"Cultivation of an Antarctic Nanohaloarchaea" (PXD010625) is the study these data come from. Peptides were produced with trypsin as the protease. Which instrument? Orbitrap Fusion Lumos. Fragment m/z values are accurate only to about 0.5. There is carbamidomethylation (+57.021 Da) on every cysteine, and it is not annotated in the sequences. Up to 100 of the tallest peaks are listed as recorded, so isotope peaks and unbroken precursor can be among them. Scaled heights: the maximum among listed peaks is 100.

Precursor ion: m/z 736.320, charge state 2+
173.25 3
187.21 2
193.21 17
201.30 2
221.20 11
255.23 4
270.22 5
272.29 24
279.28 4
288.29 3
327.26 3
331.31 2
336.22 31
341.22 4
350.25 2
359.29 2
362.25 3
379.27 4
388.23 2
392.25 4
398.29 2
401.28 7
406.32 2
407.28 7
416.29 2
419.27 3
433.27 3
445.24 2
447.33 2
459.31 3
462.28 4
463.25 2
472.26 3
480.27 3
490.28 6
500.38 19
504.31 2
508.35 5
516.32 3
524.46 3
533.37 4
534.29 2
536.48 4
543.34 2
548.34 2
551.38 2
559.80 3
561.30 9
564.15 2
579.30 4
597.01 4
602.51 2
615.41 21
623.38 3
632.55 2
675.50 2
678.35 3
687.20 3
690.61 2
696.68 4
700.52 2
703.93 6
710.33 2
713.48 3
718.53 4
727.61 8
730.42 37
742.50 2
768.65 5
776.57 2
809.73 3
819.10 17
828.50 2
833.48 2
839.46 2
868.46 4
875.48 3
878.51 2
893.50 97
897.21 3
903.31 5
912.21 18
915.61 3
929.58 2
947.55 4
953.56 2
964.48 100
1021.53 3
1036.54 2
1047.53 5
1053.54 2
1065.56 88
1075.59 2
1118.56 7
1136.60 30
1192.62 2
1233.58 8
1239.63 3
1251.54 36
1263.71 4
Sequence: GYDATAYDDVEPR
How sure: 99%
Calculated mass: 1470.6263 Da
Explained intensity: 73%
Backbone bonds with an ion: 10 of 12
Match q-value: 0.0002
Order taken from the database: G1-Y2, P12-R13
Peak annotations: y8 964.48 | y7 893.50 | y9 1065.56 | y6 730.42 | y11 1251.54 | b3 336.22 | y10 1136.60 | y2 272.29 | y5 615.41 | y4 500.38 | a2 193.21 | b2 221.20 | b6-18 561.30 | y11-18 1233.58 | parent-18^2 727.61 | y3 401.28 | b4 407.28 | y10-18 1118.56 | b5-18 490.28 | b5 508.35 | y9-18 1047.53 | y9^2 533.37 | b6 579.30 | a4 379.27 | y8-17 947.55 | y2-17 255.23 | y7-18 875.48 | a5 480.27 | y6-17 713.48 | b10-18 1053.54 | b7 742.50 | b8-18 839.46